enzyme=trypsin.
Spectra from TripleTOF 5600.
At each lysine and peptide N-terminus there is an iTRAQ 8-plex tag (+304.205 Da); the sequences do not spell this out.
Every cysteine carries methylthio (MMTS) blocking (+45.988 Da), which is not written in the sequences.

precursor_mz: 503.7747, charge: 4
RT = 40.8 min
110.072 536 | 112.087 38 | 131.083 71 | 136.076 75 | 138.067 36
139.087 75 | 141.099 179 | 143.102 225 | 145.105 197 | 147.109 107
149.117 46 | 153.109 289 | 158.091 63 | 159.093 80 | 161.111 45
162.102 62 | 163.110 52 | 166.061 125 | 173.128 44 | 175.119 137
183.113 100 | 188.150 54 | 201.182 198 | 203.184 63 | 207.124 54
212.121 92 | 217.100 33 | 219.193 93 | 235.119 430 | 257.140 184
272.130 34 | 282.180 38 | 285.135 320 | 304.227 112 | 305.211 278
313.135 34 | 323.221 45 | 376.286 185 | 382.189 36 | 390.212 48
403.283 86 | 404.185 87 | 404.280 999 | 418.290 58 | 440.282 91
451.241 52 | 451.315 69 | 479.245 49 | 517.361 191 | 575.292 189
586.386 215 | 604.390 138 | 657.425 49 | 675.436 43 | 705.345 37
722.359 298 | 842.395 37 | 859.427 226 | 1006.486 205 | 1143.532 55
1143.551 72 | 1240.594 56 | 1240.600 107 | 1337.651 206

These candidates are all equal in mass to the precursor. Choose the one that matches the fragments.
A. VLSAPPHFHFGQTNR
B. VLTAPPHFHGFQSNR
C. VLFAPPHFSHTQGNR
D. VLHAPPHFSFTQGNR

VLSAPPHFHFGQTNR, choice A. Matches (b and y ions) = 13 for A, 3 for B, 4 for C and 5 for D.

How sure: 99%
Labelled peaks: 175.119 -> y1; 390.212 -> y3; 575.292 -> y5; 722.359 -> y6; 859.427 -> y7; 1006.486 -> y8; 1143.551 -> y9; 1240.600 -> y10; 1337.651 -> y11; 404.280 -> b1; 517.361 -> b2; 604.390 -> b3; 675.436 -> b4; 158.091 -> y1-17; 705.345 -> y6-17; 842.395 -> y7-17; 586.386 -> b3-18; 657.425 -> b4-18; 376.286 -> a1; 207.124 -> int PH-28; 235.119 -> int PH; 257.140 -> int HF-28; 285.135 -> int HF; 382.189 -> int PHF; 479.245 -> int PPHF; 110.072 -> Imm-H; 112.087 -> Imm-R-17; 305.211 -> cleaved tag